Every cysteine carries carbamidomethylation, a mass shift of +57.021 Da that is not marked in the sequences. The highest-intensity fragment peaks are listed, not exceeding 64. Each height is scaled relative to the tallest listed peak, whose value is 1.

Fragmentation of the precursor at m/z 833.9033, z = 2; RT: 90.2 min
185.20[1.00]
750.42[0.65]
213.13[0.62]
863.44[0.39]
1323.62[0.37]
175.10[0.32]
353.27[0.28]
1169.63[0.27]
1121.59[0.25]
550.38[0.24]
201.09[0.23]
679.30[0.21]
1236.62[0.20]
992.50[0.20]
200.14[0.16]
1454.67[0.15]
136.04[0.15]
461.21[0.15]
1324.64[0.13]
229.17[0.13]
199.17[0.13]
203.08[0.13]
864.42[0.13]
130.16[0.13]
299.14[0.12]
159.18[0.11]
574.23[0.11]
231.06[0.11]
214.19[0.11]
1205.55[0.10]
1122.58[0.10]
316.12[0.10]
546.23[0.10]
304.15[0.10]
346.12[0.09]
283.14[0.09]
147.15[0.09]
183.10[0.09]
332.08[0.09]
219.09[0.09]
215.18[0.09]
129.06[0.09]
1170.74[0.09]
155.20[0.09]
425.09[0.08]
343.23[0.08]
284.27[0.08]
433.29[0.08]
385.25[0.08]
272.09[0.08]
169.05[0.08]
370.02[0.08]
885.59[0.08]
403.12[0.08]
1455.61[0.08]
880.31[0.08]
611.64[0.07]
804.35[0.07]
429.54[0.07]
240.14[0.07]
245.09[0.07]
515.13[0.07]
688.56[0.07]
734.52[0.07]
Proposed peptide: IVMSDEEIAEFVER (prob. 0.99)
PTMs: none
Matched intensity: 54%
Cleavages seen: 11 of 13
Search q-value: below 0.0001
Protein: Pyridoxamine 5'-phosphate oxidase family protein (MSMEG_0048, A0QNH8)
Organism: Mycolicibacterium smegmatis
Measured neutral mass: 1665.792 Da
Marked peaks: a2 185.20, y6 750.42, b2 213.13, y7 863.44, y11 1323.62, y1 175.10, y9 1121.59, y4 550.38, y5 679.30, y10 1236.62, y8 992.50, y12 1454.67, y11 iso1 1324.64, y7 iso1 864.42, y9 iso1 1122.58, a3 316.12, b5 546.23, y2 304.15, y3-H2O 385.25, y12 iso1 1455.61, b7 804.35

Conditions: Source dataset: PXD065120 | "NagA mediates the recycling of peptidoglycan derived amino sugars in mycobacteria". Organism of origin: Mycolicibacterium smegmatis. Sample conditions: material: whole cells; medium: Middlebrook 7H9; time: mid-exponential phase (OD600 0.8); genotype: nagA deletion mutant. Protease used: trypsin. MS/MS acquired on Orbitrap Fusion. Expect fragment mass errors of up to 0.5 m/z.